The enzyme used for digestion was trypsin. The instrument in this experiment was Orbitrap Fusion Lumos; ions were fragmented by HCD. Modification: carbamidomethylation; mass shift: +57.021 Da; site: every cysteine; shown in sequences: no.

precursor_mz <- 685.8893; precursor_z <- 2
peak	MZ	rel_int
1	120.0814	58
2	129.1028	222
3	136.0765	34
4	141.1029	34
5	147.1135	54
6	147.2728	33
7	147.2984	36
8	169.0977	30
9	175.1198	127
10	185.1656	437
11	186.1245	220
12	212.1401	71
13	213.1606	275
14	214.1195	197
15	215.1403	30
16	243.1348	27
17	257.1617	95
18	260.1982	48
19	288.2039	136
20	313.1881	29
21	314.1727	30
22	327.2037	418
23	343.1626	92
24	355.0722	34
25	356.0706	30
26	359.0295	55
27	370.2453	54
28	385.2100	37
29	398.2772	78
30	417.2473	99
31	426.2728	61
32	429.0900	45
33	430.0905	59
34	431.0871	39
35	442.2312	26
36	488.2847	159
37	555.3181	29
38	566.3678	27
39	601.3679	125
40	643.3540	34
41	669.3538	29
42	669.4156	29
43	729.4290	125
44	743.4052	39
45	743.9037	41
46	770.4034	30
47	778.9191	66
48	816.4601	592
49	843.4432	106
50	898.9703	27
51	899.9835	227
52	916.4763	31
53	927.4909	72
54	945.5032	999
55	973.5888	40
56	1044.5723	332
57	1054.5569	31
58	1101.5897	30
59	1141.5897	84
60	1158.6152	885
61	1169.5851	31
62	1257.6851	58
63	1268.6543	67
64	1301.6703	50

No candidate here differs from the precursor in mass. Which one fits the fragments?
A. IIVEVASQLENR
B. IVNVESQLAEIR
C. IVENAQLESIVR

Best fit: B

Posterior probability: 99%
Identified fragments: [(945.50, "y8"), (1158.62, "y10"), (816.46, "y7"), (185.17, "a2"), (327.20, "b3"), (1044.57, "y9"), (213.16, "b2"), (186.12, "internal-VN-28"), (214.12, "internal-VN"), (488.28, "y4"), (288.20, "y2"), (175.12, "y1"), (729.43, "y6"), (601.37, "y5"), (417.25, "y3"), (343.16, "internal-NVE"), (1141.59, "y10-17"), (398.28, "a4"), (927.49, "y8-18"), (426.27, "b4"), (1257.69, "y11"), (314.17, "internal-LAE"), (770.40, "b7"), (215.14, "internal-EI-28"), (555.32, "b5"), (313.19, "internal-VNV"), (243.13, "internal-EI"), (442.23, "internal-VNVE")]